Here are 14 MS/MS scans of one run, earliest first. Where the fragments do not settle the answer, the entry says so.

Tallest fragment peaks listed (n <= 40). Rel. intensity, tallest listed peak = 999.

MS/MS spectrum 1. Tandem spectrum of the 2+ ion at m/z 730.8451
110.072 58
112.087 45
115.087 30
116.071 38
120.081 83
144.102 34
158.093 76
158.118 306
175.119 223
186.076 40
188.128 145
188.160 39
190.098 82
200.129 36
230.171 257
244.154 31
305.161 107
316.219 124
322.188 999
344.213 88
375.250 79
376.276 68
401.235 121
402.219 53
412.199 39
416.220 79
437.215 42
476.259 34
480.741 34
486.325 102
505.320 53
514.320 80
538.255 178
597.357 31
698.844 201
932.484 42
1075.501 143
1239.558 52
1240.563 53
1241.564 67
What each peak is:
322.19: y2
230.17: intact tag
175.12: y1
698.84: prec-64^2+
1075.50: b8-64
316.22: a1
401.24: b2
305.16: y2-17
486.33: a3
344.21: b1
120.08: imm(F)
514.32: b3
158.09: y1-17
110.07: imm(H)
112.09: imm(R-17)
437.22: y3
597.36: b4-64
Rank 1: (+229.16)-NGLM(+15.99)D(-18.01)HEDFR - 0.75 / (+229.16)-NGLM(+15.99)DHE(-18.01)DFR - 0.10
Species: Mus musculus

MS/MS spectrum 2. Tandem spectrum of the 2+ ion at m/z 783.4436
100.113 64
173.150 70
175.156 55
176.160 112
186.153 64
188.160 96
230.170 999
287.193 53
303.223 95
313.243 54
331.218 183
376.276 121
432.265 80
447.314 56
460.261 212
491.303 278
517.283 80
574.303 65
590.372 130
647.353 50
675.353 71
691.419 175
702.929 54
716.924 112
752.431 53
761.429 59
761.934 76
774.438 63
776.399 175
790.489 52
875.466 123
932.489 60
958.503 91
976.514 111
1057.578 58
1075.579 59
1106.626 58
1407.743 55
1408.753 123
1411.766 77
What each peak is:
230.17: intact tag
491.30: y2
460.26: b2
331.22: b1
691.42: y4
776.40: b6
590.37: y3
875.47: b7
716.92: b10^2+
976.51: b8
303.22: a1
958.50: b8-18
432.27: a2
517.28: b3
675.35: b5
574.30: b4
774.44: prec-18^2+
1075.58: b9
1057.58: b9-18
1106.63: y9
790.49: y5
647.35: a5
Rank 1: (+229.16)-TEGGTTVTVK(+229.16)D - 0.99
Calculated mass: 1564.8714 Da
Bonds covered: 10 of 10
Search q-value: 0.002
Species: Mus musculus

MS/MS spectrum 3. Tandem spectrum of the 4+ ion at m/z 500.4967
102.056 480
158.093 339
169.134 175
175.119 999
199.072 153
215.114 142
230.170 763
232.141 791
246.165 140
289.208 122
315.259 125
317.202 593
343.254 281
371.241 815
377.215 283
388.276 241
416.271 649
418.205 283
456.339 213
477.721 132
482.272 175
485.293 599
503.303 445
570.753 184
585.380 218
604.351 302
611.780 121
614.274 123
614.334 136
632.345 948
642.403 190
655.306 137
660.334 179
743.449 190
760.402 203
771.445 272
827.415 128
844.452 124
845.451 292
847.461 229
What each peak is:
175.12: y1
632.35: b4
371.24: y3
230.17: intact tag
416.27: b2
485.29: b3-18
317.20: b1
102.06: imm(E)
503.30: b3
158.09: y1-17
604.35: a4
388.28: a2
760.40: b6
570.75: y11^2+
482.27: y4-17
614.33: b4-18
289.21: a1
Rank 1: (+229.16)-SVSEAGVGESSAATQPVR and a calcium ion in place of two protons (+37.947 Da), position not fixed by the fragments - 0.40

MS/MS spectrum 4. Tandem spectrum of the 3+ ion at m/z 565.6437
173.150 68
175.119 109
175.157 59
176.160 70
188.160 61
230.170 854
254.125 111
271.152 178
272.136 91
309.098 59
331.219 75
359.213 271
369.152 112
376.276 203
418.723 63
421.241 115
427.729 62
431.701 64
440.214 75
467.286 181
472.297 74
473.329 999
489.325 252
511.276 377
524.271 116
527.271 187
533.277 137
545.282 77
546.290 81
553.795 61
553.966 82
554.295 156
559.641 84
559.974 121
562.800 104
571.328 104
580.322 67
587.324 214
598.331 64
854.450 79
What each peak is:
473.33: y2
230.17: intact tag
359.21: b1
376.28: y1
559.97: prec-17^3+
421.24: y5-17^2+
571.33: y3-17
559.64: prec-18^3+
545.28: b7-18^2+
331.22: a1
472.30: b2
Rank 1: (+229.16)-EIDLVNRDPK(+229.16) plus a calcium ion in place of two protons (+37.947 Da), site not determined - 0.90

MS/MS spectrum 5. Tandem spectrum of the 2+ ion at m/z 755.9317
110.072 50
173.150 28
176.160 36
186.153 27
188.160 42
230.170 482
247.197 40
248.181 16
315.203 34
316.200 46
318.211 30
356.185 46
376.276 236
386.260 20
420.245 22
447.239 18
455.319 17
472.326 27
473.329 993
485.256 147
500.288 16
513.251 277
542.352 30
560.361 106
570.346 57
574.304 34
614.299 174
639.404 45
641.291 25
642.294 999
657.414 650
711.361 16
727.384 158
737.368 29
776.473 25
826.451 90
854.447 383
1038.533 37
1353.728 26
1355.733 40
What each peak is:
642.29: b4
473.33: y2
657.41: y4
230.17: intact tag
854.45: b6
513.25: b3
376.28: y1
614.30: a4
485.26: a3
560.36: y3
826.45: a6
639.40: y4-18
1038.53: b8
542.35: y3-18
737.37: b5-18
455.32: y2-18
Rank 1: (+229.16)-D(-18.01)GEEIVPSPK(+229.16) - 0.80 / (+229.16)-DGE(-18.01)EIVPSPK(+229.16) - 0.10
Species: Mus musculus

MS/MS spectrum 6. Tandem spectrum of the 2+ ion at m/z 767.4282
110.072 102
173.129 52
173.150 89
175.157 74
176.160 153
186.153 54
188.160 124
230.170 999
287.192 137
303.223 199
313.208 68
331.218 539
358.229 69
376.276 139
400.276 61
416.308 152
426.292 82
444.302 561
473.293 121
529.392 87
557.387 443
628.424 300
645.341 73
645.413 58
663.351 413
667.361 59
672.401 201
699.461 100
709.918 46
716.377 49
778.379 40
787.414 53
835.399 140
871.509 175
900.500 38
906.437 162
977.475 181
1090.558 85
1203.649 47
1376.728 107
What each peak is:
230.17: intact tag
444.30: b2
331.22: b1
557.39: b3
663.35: y4
628.42: b4
672.40: b9^2+
303.22: a1
977.48: y8
871.51: b7
906.44: y7
416.31: a2
835.40: y6
473.29: internal DK(+229.16)
699.46: b5
529.39: a3
1090.56: y9
426.29: b2-18
645.34: y4-18
1203.65: y10
778.38: y5
Rank 1: (+229.16)-TLLAAGDK(+229.16)DGD - 0.99
Calculated mass: 1532.8452 Da
Bonds covered: 8 of 10
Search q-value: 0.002
Species: Mus musculus

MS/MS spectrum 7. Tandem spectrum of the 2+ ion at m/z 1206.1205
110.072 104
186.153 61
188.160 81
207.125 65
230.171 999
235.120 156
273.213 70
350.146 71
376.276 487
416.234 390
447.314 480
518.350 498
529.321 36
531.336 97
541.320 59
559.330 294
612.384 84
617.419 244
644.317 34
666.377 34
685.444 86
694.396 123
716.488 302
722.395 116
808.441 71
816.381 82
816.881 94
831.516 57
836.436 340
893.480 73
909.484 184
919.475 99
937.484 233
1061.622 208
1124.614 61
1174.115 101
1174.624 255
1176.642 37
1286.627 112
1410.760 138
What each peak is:
230.17: intact tag
518.35: y3
376.28: y1
447.31: y2
836.44: b4
716.49: y5
559.33: b2
1174.62: prec-64^2+ 13C
617.42: y4
937.48: b5
1061.62: y8-64
909.48: a5
235.12: internal PH
1410.76: y11-64
694.40: a3
722.40: b3
1286.63: b8
110.07: imm(H)
1174.12: prec-64^2+
919.48: b5-18
531.34: a2
350.15: internal PHD
808.44: a4
207.13: internal PH-28
541.32: b2-18
831.52: y6
1176.64: y9-64
Rank 1: (+229.16)-TK(+100.02)YNTPHDM(+15.99)FDVVAAK(+229.16) - 0.90
Calculated mass: 2410.2244 Da
Bonds covered: 11 of 15
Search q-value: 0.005
Species: Mus musculus

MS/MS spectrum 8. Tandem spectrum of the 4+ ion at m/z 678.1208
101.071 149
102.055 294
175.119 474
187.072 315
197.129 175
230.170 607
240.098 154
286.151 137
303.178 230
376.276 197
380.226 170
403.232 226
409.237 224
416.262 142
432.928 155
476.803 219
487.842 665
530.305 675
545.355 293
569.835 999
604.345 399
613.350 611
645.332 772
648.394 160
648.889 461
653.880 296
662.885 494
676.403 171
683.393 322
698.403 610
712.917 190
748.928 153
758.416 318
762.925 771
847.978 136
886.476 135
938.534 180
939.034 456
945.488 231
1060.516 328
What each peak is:
569.84: b5^2+
645.33: y5
762.93: b9^2+
530.31: y4
613.35: b6^2+
698.40: b8^2+
230.17: intact tag
662.89: b7^2+
175.12: y1
604.35: b6-18^2+
758.42: y6
187.07: internal AD
653.88: b7-18^2+
102.06: imm(E)
303.18: y2
409.24: b6^3+
476.80: b3^2+
380.23: b5^3+
101.07: imm(Q)
416.26: y3
286.15: y2-17
847.98: b11^2+
886.48: y7
Rank 1: (+229.16)-K(+229.16)K(+100.02)HADSVAELGEQIDNLQR - 0.90
Calculated mass: 2708.4499 Da
Bonds covered: 14 of 18
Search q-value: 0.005

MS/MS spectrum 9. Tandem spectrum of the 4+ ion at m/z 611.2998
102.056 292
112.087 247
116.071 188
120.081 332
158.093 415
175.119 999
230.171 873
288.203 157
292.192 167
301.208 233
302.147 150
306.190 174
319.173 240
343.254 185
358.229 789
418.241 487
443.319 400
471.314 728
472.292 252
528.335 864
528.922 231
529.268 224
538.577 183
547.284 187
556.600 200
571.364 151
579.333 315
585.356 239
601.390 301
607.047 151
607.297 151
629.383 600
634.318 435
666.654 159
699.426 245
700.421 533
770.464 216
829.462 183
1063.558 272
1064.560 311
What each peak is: nothing assigned
Rank 1: no peptide assigned

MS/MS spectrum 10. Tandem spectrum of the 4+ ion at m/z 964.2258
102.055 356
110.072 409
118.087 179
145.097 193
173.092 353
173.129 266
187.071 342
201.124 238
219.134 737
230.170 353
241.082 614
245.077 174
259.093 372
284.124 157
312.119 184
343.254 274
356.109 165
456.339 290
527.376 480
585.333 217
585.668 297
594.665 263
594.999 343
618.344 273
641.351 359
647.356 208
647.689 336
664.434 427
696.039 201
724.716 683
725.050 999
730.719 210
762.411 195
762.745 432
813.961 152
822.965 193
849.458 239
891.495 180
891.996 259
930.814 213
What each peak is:
219.13: y2
527.38: b3
664.43: b4
110.07: imm(H)
102.06: imm(E)
230.17: intact tag
595.00: b13^3+ 13C
647.69: b15^3+ 13C
456.34: b2
343.25: b1
618.34: b14^3+
594.67: b13^3+
892.00: b13^2+ 13C
201.12: y2-18
730.72: b17^3+
647.36: b15^3+
822.97: b12^2+
891.50: b13^2+
118.09: y1
813.96: b12-18^2+
Rank 1: (+229.16)-LLAHPLQRPC(+57.02)QTHASYSLLEEDEEAGEEEATV selected as M+2 - 0.90
Calculated mass: 3850.8523 Da
Bonds covered: 11 of 31
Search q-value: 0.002
Species: Mus musculus

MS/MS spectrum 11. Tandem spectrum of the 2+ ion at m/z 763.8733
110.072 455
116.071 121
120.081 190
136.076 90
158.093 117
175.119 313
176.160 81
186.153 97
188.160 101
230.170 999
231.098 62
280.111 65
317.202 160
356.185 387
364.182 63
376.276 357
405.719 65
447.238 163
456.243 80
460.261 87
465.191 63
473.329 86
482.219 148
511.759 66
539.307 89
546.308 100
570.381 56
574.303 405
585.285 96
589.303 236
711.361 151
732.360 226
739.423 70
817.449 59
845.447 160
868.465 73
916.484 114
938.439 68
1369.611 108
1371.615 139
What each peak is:
230.17: intact tag
175.12: y1
589.30: b3
732.36: b4
120.08: imm(F)
845.45: b5
317.20: b1
482.22: y3
158.09: y1-17
916.48: b6
460.26: b2
938.44: y7
465.19: y3-17
817.45: a5
Rank 1: (+229.16)-SE(+14.02)EE(+14.02)LAEC(+57.02)FR - 0.85
Calculated mass: 1525.7285 Da
Bonds covered: 8 of 9
Species: Mus musculus

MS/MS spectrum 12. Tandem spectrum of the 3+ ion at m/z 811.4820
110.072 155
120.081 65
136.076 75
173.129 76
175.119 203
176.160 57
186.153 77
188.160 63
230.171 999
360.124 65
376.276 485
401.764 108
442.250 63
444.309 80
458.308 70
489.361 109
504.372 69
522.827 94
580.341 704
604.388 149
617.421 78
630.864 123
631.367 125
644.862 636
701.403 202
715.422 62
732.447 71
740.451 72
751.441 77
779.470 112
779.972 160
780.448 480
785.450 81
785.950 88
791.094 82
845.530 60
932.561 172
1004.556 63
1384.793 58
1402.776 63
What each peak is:
230.17: intact tag
580.34: b6^2+
644.86: b7^2+
376.28: y1
701.40: b8^2+
932.56: y5
604.39: y2
401.76: b3^2+
522.83: b5^2+
785.95: b10-18^2+ 13C
785.45: b10-18^2+
732.45: y3
458.31: b4^2+
715.42: y3-17
845.53: y4
Rank 1: (+229.16)-SK(+229.16)QLEDELVSLQK(+100.02)K(+229.16) - 0.90
Calculated mass: 2431.4142 Da
Bonds covered: 11 of 13
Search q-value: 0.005
Species: Mus musculus

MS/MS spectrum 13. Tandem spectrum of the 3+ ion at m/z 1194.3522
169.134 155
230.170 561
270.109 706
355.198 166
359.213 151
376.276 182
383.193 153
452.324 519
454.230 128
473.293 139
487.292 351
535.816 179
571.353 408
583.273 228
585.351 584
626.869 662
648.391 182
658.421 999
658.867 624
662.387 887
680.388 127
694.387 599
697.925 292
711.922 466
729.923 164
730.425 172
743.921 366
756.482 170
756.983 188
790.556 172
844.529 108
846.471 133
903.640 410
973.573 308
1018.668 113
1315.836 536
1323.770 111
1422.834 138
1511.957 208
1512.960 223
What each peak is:
658.42: y8^2+
270.11: internal PGD
658.87: b7^2+
694.39: b8^2+
585.35: b6^2+
230.17: intact tag
1315.84: y8
452.32: y4^2+
903.64: y4
743.92: b9^2+
487.29: b4^2+
973.57: b4
583.27: internal PGDLAE
1512.96: y10 13C
1511.96: y10
756.98: y10^2+ 13C
376.28: y1
535.82: b5^2+
790.56: y3
756.48: y10^2+
383.19: internal PGDL
359.21: b1
1422.83: b9-64
454.23: internal PGDLA
1018.67: y5
1323.77: b8-64
844.53: b3
Rank 1: (+229.16)-EQK(+229.16)EPVM(+15.99)AVPGDLAEPVPSLDLGK(+229.16)K(+229.16) selected as M+1 - 0.99
Calculated mass: 3579.0405 Da
Bonds covered: 14 of 24
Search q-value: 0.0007
Species: Mus musculus

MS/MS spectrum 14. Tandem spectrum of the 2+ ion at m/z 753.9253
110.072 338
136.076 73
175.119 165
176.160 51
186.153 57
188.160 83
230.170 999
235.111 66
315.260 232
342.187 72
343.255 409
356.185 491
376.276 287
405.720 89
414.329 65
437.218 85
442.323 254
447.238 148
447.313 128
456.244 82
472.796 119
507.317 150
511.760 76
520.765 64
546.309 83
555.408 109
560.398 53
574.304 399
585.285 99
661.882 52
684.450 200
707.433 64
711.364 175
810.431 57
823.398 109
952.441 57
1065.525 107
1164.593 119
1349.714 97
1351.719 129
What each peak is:
230.17: intact tag
343.26: b1
442.32: b2
315.26: a1
684.45: b4
175.12: y1
1164.59: y10
823.40: y7
555.41: b3
1065.53: y9
437.22: y3
414.33: a2
952.44: y8
Rank 1: (+229.16)-LVLELSGEM(+31.99)VR - 0.90
Calculated mass: 1505.8326 Da
Bonds covered: 6 of 10
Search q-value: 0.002
Species: Mus musculus

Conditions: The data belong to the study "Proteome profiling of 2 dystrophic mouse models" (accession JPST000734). Derived from Mus musculus. The digesting enzyme was trypsin. Instrument = Q Exactive; fragmentation = HCD.